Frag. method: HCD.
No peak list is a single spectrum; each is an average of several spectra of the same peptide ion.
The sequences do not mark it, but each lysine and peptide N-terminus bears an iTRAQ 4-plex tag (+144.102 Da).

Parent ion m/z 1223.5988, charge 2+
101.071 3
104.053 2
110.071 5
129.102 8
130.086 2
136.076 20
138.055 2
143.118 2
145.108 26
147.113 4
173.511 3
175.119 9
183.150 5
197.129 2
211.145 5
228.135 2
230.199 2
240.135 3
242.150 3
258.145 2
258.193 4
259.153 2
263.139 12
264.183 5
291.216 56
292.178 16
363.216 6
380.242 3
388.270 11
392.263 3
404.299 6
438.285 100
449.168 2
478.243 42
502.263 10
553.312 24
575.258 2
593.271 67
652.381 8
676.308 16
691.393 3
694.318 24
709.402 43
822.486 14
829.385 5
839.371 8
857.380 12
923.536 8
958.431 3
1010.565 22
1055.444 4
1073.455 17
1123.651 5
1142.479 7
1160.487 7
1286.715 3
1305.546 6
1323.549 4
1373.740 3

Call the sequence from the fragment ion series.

From precursor m/z 1223.5988 and charge 2+, the neutral mass comes to 2445.183 Da.

The y-ion series, read from the C-terminus, with a start of 19.018 (water plus a proton):
y1 291.216: +272.198 = K(+144.10)
y2 438.285: +147.069 = F
y3 553.312: +115.027 = D
y4 652.381: +99.069 = V
y5 709.402: +57.021 = G
y6 822.486: +113.084 = L/I
y7 923.536: +101.050 = T
y8 1010.565: +87.029 = S
y9 1123.651: +113.086 = L/I
y10 1286.715: +163.064 = Y
y11 1373.740: +87.025 = S
Intact peptide (MH+) less the final y ion: 1072.45 = a gap of unknown composition

b ladder from the N-terminus, baseline proton = 1.007:
b1 292.178: +291.171 = F with the terminal +144.10
b2 363.216: +71.038 = A
b3 478.243: +115.027 = D
b4 593.271: +115.028 = D
b5 694.318: +101.047 = T
b6 857.380: +163.062 = Y
b7 958.431: +101.051 = T
b8 1073.455: +115.024 = D
b9 1160.487: +87.032 = S
b10 1323.549: +163.062 = Y

The spectrum is assigned to FADDTYTDSYISTIGVDFK, calculated mass 2445.183 Da. The mass differences alone cannot distinguish L from I.

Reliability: near certain
Fragment annotation: 291.216 [y1]; 438.285 [y2]; 553.312 [y3]; 652.381 [y4]; 709.402 [y5]; 822.486 [y6]; 923.536 [y7]; 1010.565 [y8]; 1123.651 [y9]; 1286.715 [y10]; 1373.740 [y11]; 292.178 [b1]; 363.216 [b2]; 478.243 [b3]; 593.271 [b4]; 694.318 [b5]; 857.380 [b6]; 958.431 [b7]; 1073.455 [b8]; 1160.487 [b9]; 1323.549 [b10]; 691.393 [y5-H2O]; 575.258 [b4-H2O]; 676.308 [b5-H2O]; 839.371 [b6-H2O]; 1055.444 [b8-H2O]; 1142.479 [b9-H2O]; 1305.546 [b10-H2O]; 264.183 [a1]; 829.385 [a6]; 136.076 [imm Y]; 145.108 [cleaved tag]